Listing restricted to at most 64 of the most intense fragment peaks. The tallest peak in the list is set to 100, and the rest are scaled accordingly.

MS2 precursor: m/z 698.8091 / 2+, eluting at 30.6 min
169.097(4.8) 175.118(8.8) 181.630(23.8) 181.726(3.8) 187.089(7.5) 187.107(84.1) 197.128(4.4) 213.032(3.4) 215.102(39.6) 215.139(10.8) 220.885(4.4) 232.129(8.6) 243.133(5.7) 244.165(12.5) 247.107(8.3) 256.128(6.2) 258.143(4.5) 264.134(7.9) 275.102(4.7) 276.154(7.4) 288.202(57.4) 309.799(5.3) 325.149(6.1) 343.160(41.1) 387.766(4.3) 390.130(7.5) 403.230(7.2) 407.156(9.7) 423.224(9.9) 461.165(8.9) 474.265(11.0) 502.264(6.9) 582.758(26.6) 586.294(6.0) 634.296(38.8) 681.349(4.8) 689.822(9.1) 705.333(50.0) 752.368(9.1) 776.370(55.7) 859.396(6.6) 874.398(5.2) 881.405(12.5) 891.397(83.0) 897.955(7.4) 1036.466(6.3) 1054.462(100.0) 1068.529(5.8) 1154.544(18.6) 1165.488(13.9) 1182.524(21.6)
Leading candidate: DVQYDAAC[Carbamidomethyl]ADLR
Reliability: very high
Share of listed intensity explained: 71%; Cleavages seen: 10 of 11; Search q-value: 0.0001
Explained peaks: 1054.462 = y9 | 187.107 = a2 | 891.397 = y8 | 288.202 = y2 | 776.370 = y7 | 705.333 = y6 | 343.160 = b3 | 215.102 = b2 | 634.296 = y5 | 582.758 = y10-H2O 2+ | 1182.524 = y10 | 1165.488 = y10-NH3 | 474.265 = y4 | 407.156 = internal QYD | 175.118 = y1 | 403.230 = y3 | 325.149 = b3-H2O

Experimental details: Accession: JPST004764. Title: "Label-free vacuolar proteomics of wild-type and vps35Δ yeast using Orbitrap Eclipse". The analysed material came from Saccharomyces cerevisiae. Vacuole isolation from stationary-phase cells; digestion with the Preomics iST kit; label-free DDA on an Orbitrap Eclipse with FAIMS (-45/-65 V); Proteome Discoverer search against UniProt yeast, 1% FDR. Sample details: strain: BY4741; material: isolated vacuoles; genotype: vps35 deletion; time: stationary phase. The enzyme used for digestion was trypsin. Tandem mass spectra were obtained on Orbitrap Eclipse by means of HCD fragmentation.